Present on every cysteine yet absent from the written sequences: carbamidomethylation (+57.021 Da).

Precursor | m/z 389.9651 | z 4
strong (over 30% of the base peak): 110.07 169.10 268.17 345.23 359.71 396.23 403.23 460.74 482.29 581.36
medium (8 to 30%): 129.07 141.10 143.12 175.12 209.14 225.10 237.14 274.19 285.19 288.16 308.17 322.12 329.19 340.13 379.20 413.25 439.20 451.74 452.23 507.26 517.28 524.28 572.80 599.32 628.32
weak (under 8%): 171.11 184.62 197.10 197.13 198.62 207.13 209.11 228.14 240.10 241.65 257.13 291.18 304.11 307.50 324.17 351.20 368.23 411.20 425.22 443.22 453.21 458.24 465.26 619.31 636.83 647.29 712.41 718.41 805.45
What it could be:
#1 PAVQQLDSHVHAVR, 0.99
Molecular formula: C67H109N23O20; Theoretical neutral mass: 1555.8219 Da; Protein match: SNARE-associated protein Snapin (SNAPIN, O95295); Protein positions: 35-48; Species: Homo sapiens; Neutral mass: 1555.831 Da; Order not shown by the fragments: P1-A2
Ion assignments: 482.29 (y4), 460.74 (y8^2+), 581.36 (y5), 169.10 (b2), 268.17 (b3), 403.23 (y7^2+), 359.71 (y6^2+), 396.23 (b4), 110.07 (Imm-H), 345.23 (y3), 175.12 (y1), 340.13 (internal DSH), 141.10 (a2), 517.28 (y9^2+), 524.28 (b5), 225.10 (internal SH), 572.80 (y10-NH3^2+), 143.12 (internal AV-CO), 379.20 (b4-NH3), 209.14 (internal HV-CO), 237.14 (internal HV), 322.12 (internal DSH-H2O), 439.20 (internal DSHV), 507.26 (b5-NH3), 451.74 (y8-H2O^2+), 274.19 (y2), 718.41 (y6), 324.17 (internal SHV), 228.14 (internal VQ), 209.11 (internal HA), 241.65 (y4^2+), 465.26 (y4-NH3), 257.13 (internal QQ), 368.23 (a4), 291.18 (y5^2+), 307.50 (y8^3+), 171.11 (internal AV), 805.45 (y7), 636.83 (y11-NH3^2+), 453.21 (internal LDSH), 197.10 (internal SH-CO)

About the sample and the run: Origin (species): Homo sapiens. The peptides come from proteins digested with trypsin. Fragmented using HCD.